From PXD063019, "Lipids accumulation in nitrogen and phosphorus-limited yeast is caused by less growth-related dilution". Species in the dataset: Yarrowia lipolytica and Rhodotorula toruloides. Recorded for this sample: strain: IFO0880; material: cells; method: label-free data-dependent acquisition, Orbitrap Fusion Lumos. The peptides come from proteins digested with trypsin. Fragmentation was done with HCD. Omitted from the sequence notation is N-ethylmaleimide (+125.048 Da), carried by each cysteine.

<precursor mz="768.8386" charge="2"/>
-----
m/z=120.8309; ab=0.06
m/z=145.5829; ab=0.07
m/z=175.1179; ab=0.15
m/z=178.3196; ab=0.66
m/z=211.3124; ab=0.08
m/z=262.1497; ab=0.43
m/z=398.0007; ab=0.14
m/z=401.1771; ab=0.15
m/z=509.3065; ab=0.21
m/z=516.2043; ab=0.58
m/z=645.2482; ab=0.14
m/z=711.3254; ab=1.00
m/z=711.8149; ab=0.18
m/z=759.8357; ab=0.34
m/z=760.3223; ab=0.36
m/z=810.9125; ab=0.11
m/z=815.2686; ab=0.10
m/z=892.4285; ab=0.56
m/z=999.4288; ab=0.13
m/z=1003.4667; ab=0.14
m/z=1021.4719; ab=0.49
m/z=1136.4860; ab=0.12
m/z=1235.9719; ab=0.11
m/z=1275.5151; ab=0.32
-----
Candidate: DREDEPWAFESR - 99%
PTMs: none
Elemental formula: C66H93N19O24
Calculated monoisotopic mass: 1535.6641 Da
Precursor error: -0.9 ppm
Backbone bonds with an ion: 7 of 11
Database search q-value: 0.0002
Order not fixed by the main ion series: R2-E3, P6-A8, F9-E10
Fragment matches: 711.3254 -> y11++; 516.2043 -> b4+; 892.4285 -> y7+; 1021.4719 -> y8+; 262.1497 -> y2+; 760.3223 -> parent-NH3++; 759.8357 -> parent-H2O++; 1275.5151 -> b10+; 401.1771 -> b3+; 175.1179 -> y1+; 1003.4667 -> y8-H2O+; 645.2482 -> b5+; 999.4288 -> b8+; 1136.4860 -> y9+